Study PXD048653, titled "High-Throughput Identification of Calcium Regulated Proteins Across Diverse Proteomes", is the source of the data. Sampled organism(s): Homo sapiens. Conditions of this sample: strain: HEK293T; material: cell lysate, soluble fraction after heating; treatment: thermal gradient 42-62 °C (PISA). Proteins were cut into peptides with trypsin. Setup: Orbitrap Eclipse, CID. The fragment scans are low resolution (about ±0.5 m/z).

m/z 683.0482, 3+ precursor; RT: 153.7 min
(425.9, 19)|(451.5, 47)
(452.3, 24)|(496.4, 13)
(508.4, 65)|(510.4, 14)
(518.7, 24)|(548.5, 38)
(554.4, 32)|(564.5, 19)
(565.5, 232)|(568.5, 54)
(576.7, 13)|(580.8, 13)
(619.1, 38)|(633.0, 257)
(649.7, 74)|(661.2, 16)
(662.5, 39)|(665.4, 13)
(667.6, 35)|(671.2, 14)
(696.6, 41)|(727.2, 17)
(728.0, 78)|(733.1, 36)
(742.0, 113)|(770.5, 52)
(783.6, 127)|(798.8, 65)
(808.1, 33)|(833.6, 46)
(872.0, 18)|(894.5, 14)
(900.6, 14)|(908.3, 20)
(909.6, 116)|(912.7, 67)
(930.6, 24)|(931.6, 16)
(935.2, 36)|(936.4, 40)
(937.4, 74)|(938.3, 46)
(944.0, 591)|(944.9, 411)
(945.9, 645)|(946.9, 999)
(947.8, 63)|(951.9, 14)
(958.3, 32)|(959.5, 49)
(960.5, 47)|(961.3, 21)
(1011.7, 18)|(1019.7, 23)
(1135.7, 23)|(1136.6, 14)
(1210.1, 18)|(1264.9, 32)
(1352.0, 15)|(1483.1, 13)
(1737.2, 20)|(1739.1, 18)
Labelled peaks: 451.5 = y1 +K[TMTpro] | 508.4 = y2 +G | 696.6 = y4 +MG | 783.6 = y5 +S | 912.7 = y6 +E | 1011.7 = y7 +V | 1135.7 = b6 | 568.5 = b6^2 | 1264.9 = b7 +E | 633.0 = b7^2 | 770.5 = b10^2 +SMG | 833.6 = b4-17 | 1019.7 = b5-17 | 667.6 = b8-18^2 | 565.5 = y3 or b2 | 742.0 = y10^2 or b9^2 | 1136.6 = b6 13C
Hits: {"[TMTpro]-FLREWVESMGGK[TMTpro]": 0.99}
PTMs: a TMTpro tag on the N-terminus and a TMTpro tag on K12
Molecular formula: C81[13C]14H149N19[15N]4O24S
Precursor error: +0.5 ppm
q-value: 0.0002
Measured neutral mass: 2046.123 Da
Order taken from the database: F1-W5, M9-G10